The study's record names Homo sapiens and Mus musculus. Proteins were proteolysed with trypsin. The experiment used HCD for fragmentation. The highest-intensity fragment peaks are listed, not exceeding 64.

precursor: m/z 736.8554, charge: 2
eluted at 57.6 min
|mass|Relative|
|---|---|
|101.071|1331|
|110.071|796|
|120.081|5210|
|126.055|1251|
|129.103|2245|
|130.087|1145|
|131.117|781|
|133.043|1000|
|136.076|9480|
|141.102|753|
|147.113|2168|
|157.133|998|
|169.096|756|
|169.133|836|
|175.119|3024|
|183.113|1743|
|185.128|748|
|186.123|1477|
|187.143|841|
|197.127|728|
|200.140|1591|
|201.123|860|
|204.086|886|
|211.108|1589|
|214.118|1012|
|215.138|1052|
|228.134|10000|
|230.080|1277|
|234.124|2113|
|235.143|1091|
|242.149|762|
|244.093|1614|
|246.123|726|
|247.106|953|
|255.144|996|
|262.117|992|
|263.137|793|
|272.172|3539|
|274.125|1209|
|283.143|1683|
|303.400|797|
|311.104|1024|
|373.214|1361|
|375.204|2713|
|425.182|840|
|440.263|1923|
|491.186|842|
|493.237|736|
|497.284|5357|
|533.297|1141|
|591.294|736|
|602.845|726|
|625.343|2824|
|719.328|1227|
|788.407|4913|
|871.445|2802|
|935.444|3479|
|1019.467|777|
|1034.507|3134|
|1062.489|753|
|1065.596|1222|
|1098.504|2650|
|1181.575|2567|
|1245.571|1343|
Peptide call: INFYM(ox)YQGPAPR (confidence 99%)
Mods: oxidation on M5; Monoisotopic mass: 1471.6918 Da; Intensity explained: 67%; Organism: Mus musculus; Residues the ladder does not order: I1-N2, P9-A10
Peak annotations: 101.07 imm(Q) | 120.08 imm(F) | 136.08 imm(Y) | 141.10 internal PA-28 | 169.10 internal PA | 175.12 y1 | 200.14 a2 | 211.11 b2-17 | 228.13 b2 | 234.12 internal NF-28 | 255.14 y2-17 | 262.12 internal NF | 272.17 y2 | 283.14 internal QGP | 311.10 internal YM(ox) | 375.20 b3 | 425.18 internal NFY | 440.26 y4 | 497.28 y5 | 625.34 y6 | 788.41 y7 | 871.45 y8-64 | 935.44 y8 | 1034.51 y9-64 | 1098.50 y9 | 1181.58 y10-64 | 1245.57 y10